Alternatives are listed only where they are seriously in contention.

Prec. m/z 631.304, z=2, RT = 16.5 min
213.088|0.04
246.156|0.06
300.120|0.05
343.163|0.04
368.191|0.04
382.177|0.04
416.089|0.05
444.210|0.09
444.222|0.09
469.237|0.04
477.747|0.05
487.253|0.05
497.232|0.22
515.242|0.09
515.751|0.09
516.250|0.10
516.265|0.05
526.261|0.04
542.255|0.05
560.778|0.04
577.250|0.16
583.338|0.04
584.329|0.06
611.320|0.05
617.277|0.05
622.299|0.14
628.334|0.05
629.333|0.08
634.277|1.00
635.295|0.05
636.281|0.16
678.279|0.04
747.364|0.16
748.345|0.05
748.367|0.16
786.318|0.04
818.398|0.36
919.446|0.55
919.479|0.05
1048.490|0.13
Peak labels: 246.156 [y2 +AR] | 577.250 [y5 +ESD] | 634.277 [y6 +G] | 747.364 [y7 +L] | 818.398 [y8 +A] | 919.446 [y9 +T] | 1048.490 [y10 +E] | 343.163 [b4] | 444.210 [b5 +T] | 515.242 [b6 +A] | 628.334 [b7 +L] | 515.751 [y10-H2O++] | 497.232 [b6-H2O] | 487.253 [a6] | 622.299 [p-H2O++] | 516.250 [y10-H2O++ 13C]
Proposed peptides:
#1 AAAETALGESDAR [near certain, 99%]
Mods: none
Formula: C50H84N16O22
Matched intensity: 70%
Backbone bonds with an ion: 7 of 12
Protein: Intermediate filament-like cell shape determinant creS (creS, A0A0H3CD98)
Protein positions: 116-128
Taxon: Caulobacter vibrioides
Measured neutral mass: 1260.593 Da
Order not shown by the fragments: E9-D11, A12-R13

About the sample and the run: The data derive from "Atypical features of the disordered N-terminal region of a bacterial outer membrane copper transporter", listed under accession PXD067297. The biological material was derived from Caulobacter vibrioides NA1000. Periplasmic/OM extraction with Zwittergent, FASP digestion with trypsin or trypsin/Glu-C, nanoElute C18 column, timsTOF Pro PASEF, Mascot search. The sample: strain: NA1000; medium: PYE. Protease: trypsin. The instrument in this experiment was timsTOF Pro.